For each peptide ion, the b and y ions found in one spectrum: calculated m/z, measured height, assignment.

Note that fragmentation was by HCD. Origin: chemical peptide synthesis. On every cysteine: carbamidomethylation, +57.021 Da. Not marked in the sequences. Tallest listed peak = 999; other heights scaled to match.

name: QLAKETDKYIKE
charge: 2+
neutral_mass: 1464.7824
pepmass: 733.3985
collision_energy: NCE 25
mzs: [148.060, 242.150, 276.155, 313.187, 389.239, 552.303, 595.824, 612.827, 659.872, 669.369, 680.398, 786.399, 896.472, 1025.515, 1077.557, 1153.610, 1190.642, 1224.647]
intensities: [61, 212, 908, 121, 121, 91, 212, 303, 999, 121, 242, 121, 121, 212, 151, 121, 424, 242]
ion: ["y_1", "b_2", "y_2", "b_3", "y_3", "y_4", "b_10²⁺", "y_10²⁺", "b_11²⁺", "y_11²⁺", "y_5", "b_7", "y_7", "y_8", "b_9", "y_9", "b_10", "y_10"]

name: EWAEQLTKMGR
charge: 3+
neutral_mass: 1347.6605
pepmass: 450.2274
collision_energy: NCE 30
mzs: [175.119, 232.140, 296.665, 353.207, 363.181, 417.237, 481.758, 491.276, 517.277, 592.324, 610.316, 705.408, 833.466, 962.509]
intensities: [80, 110, 70, 60, 250, 220, 320, 220, 999, 500, 30, 290, 150, 20]
ion: ["y_1", "y_2", "y_5²⁺", "y_6²⁺", "y_3", "y_7²⁺", "y_8²⁺", "y_4", "y_9²⁺", "y_5", "y_10²⁺", "y_6", "y_7", "y_8"]

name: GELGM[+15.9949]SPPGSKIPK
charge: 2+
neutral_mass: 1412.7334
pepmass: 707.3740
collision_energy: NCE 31
mzs: [147.113, 187.071, 244.166, 300.155, 357.177, 357.250, 412.255, 455.771, 485.345, 504.212, 529.289, 557.800, 591.244, 614.342, 629.398, 688.297, 726.451, 823.504, 910.536, 929.403, 1114.593, 1170.582, 1227.677]
intensities: [80, 160, 909, 60, 80, 60, 110, 60, 20, 60, 60, 210, 50, 270, 40, 20, 190, 999, 440, 10, 180, 260, 20]
ion: ["y_1", "b_2", "y_2", "b_3", "b_4", "y_3", "y_8²⁺", "y_9²⁺", "y_4", "b_5", "y_10²⁺", "y_11²⁺", "b_6", "y_12²⁺", "y_6", "b_7", "y_7", "y_8", "y_9", "b_10", "y_11", "b_12", "y_12"]

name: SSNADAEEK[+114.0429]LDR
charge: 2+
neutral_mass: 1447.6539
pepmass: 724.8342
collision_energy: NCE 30
mzs: [175.071, 175.119, 289.114, 290.146, 360.151, 403.230, 452.230, 475.178, 487.749, 545.262, 546.215, 580.781, 637.802, 645.368, 675.258, 681.318, 774.410, 804.301, 903.453, 974.490, 1046.438, 1089.517, 1159.523, 1160.554, 1274.597]
intensities: [120, 200, 250, 210, 260, 240, 10, 160, 40, 60, 60, 150, 220, 240, 50, 90, 460, 20, 629, 759, 30, 999, 20, 430, 110]
ion: ["b_2", "y_1", "b_3", "y_2", "b_4", "y_3", "y_6²⁺", "b_5", "y_7²⁺", "y_8²⁺", "b_6", "y_9²⁺", "y_10²⁺", "y_4", "b_7", "y_11²⁺", "y_5", "b_8", "y_6", "y_7", "b_9", "y_8", "b_10", "y_9", "y_10"]

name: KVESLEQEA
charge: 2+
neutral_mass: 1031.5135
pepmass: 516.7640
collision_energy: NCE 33
mzs: [219.098, 228.171, 343.690, 347.156, 357.213, 407.719, 444.245, 472.240, 476.199, 557.329, 686.372, 814.430, 943.473]
intensities: [193, 129, 177, 97, 387, 48, 193, 97, 32, 806, 999, 660, 161]
ion: ["y_2", "b_2", "b_6²⁺", "y_3", "b_3", "b_7²⁺", "b_4", "b_8²⁺", "y_4", "b_5", "b_6", "b_7", "b_8"]

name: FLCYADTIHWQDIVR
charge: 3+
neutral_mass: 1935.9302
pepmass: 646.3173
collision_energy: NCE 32
mzs: [175.119, 261.160, 274.187, 387.271, 421.190, 477.251, 502.298, 533.793, 584.317, 630.357, 641.831, 677.349, 758.881, 816.436, 838.896, 895.438, 953.495, 1066.579, 1167.627, 1282.654, 1353.691]
intensities: [300, 320, 90, 250, 190, 490, 160, 50, 160, 260, 270, 579, 669, 739, 999, 90, 709, 150, 90, 120, 100]
ion: ["y_1", "b_2", "y_2", "y_3", "b_3", "y_7²⁺", "y_4", "y_8²⁺", "y_9²⁺", "y_5", "y_10²⁺", "y_11²⁺", "y_12²⁺", "y_6", "y_13²⁺", "y_14²⁺", "y_7", "y_8", "y_9", "y_10", "y_11"]